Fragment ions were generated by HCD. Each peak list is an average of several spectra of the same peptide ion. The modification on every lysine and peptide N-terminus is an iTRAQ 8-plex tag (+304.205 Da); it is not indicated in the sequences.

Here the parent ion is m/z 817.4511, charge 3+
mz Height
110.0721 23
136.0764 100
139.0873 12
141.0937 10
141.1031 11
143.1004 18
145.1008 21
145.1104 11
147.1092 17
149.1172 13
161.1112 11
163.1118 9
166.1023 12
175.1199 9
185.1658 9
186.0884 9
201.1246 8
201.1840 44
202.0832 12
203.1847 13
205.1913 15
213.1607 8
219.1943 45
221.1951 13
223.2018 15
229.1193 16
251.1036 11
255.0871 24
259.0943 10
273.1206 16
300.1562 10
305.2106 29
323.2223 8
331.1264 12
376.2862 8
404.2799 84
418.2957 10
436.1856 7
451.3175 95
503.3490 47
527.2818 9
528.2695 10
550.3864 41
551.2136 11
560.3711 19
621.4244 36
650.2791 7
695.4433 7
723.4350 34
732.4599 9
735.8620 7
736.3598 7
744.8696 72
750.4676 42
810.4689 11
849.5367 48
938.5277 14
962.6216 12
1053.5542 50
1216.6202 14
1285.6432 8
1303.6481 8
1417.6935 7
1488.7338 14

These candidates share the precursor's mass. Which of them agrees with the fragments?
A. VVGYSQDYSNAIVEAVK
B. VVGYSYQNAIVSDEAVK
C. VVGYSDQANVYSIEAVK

The answer is A.

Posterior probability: 99%
Peak assignments:
imm. Y 136.0764
int. IV-CO 185.1658
int. NA 186.0884
int. VE-CO 201.1246
int. SN 202.0832
int. IV 213.1607
int. VE 229.1193
int. YS 251.1036
int. SNA 273.1206
int. VEA 300.1562
cleaved tag 305.2106
int. SQD 331.1264
a(1) 376.2862
b(1) 404.2799
int. GYSQ 436.1856
y(1) 451.3175
b(2) 503.3490
y(2) 550.3864
b(3) 560.3711
y(3) 621.4244
a(4) 695.4433
b(4) 723.4350
y(4)-H2O 732.4599
y(4) 750.4676
b(5) 810.4689
y(5) 849.5367
b(6) 938.5277
y(6) 962.6216
b(7) 1053.5542
b(8) 1216.6202
b(9)-H2O 1285.6432
b(9) 1303.6481
b(10) 1417.6935
b(11) 1488.7338